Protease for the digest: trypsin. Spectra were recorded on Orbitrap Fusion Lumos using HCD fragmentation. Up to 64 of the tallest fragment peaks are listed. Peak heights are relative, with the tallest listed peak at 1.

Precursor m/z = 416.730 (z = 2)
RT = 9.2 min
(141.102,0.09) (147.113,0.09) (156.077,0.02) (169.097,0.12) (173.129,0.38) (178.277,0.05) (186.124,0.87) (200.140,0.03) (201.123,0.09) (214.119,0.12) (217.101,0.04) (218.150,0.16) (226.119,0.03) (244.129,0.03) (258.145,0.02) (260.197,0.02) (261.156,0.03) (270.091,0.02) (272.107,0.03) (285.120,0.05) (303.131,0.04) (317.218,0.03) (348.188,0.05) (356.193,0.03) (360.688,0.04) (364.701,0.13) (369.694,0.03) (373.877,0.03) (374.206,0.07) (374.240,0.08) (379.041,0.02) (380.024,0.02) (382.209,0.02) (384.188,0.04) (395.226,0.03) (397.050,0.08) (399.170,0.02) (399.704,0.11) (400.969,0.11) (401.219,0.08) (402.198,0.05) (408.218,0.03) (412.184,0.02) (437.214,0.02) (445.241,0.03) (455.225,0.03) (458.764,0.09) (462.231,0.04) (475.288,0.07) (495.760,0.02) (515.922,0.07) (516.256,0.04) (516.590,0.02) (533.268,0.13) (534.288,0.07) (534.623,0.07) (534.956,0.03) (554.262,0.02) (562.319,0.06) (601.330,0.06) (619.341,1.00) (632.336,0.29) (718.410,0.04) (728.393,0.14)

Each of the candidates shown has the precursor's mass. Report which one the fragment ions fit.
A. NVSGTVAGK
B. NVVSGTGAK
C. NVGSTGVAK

The answer is C. For the b and y ions, the match counts are 6 for A, 5 for B and 9 for C.

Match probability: 99%
Fragment ions:
m/z 147.113: y1+
m/z 218.150: y2+
m/z 317.218: y3+
m/z 374.240: y4+
m/z 475.288: y5+
m/z 562.319: y6+
m/z 619.341: y7+
m/z 718.410: y8+
m/z 214.119: b2+
m/z 200.140: y2-H2O+
m/z 201.123: y2-NH3+
m/z 601.330: y7-H2O+
m/z 186.124: a2+
m/z 408.218: precursor-NH3++
m/z 226.119: int VGS-H2O
m/z 244.129: int VGS
m/z 258.145: int TGV
m/z 303.131: int GSTG